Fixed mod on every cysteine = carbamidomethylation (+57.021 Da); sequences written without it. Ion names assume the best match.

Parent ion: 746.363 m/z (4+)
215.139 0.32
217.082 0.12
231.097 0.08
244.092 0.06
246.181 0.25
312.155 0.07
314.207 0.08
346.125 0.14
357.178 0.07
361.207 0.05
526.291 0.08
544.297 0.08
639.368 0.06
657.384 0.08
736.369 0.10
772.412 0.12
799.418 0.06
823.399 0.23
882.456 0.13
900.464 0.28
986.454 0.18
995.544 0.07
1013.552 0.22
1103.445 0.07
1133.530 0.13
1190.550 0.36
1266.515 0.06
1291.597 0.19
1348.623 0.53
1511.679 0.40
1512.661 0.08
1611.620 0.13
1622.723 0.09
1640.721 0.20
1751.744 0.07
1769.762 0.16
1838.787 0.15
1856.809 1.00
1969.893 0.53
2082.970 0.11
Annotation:
  215.139 b2
  217.082 int SE
  231.097 int TE
  244.092 int DQ
  246.181 y2
  314.207 b3
  346.125 int SEE
  357.178 int LDQ
  361.207 y3
  526.291 b5-H2O
  544.297 b5
  639.368 b6-H2O
  657.384 b6
  736.369 y6
  772.412 b7
  823.399 y7
  882.456 b8-H2O
  900.464 b8
  986.454 y8
  995.544 b9-H2O
  1013.552 b9
  1133.530 y9
  1190.550 y10
  1291.597 y11
  1348.623 y12
  1511.679 y13
  1622.723 y14-H2O
  1640.721 y14
  1751.744 y15-H2O
  1769.762 y15
  1838.787 y16-H2O
  1856.809 y16
  1969.893 y17
  2082.970 y18
Match: TLVTELDQLISEEYGTGFYSSCKDVK
Confidence: confident
Molecular formula: C131H204N30O47S | Calculated mass: 2981.4216 Da | Cleavages seen: 20 of 25 | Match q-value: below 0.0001 | Precursor neutral mass: 2981.423 Da

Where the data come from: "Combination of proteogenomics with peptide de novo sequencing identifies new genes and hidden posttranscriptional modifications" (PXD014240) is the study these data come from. Material from Sordaria macrospora was analysed. The sample: strain: R19027 (wild type); genotype: wild type; genome: PRJNA391581; material: mycelium; time: 7 days; medium: BMM liquid medium; method: trypsin digestion, pH 8. Digested with trypsin.